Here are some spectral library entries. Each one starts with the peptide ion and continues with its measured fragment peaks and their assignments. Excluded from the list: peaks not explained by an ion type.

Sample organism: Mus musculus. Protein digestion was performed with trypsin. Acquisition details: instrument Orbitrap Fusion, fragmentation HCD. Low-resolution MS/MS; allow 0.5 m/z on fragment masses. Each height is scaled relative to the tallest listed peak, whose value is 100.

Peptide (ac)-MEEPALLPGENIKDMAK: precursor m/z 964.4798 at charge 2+
129.2 9 y1-H2O
147.1 7 y1
174.1 10 b1
303.1 13 b2
432.1 25 b3
529.2 11 b4
600.2 42 b5
601.2 13 b5 13C
713.2 20 b6
714.3 9 b6 13C
749.2 39 y14^2
1091.7 7 b10-H2O
1102.6 100 y10
1103.6 64 y10 13C
1215.6 25 y11
1216.6 23 y11 13C
1328.7 9 y12
1496.8 18 y14
1497.8 13 y14 13C
Probability correct: 99%